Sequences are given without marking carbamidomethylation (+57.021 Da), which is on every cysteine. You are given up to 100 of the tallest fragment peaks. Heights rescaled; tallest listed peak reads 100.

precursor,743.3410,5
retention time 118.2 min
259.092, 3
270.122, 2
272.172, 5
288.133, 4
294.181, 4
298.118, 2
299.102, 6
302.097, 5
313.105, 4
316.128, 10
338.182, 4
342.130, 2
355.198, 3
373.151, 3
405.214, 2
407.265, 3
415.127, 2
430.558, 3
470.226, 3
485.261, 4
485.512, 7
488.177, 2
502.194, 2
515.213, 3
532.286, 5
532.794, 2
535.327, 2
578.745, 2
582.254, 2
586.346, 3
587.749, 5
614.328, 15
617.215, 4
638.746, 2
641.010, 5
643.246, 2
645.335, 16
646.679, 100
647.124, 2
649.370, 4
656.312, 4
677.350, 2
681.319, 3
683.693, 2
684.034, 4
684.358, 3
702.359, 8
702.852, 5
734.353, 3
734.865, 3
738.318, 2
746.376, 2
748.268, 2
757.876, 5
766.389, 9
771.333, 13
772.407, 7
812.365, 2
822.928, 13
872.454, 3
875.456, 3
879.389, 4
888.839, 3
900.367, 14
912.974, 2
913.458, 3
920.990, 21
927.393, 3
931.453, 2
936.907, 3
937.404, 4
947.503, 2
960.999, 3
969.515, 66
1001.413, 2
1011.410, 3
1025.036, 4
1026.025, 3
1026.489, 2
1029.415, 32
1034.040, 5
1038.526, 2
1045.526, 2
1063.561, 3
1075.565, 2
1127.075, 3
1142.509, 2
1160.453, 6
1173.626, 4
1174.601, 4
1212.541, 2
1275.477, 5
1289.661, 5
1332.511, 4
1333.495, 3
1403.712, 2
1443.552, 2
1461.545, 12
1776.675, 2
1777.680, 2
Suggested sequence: no reliable match

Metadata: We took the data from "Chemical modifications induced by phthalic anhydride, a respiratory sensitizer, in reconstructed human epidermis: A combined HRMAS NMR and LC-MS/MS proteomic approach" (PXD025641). organism=Homo sapiens. The sample: material: reconstructed human epidermis. Enzymatic digestion was performed using trypsin. Run on Q Exactive HF.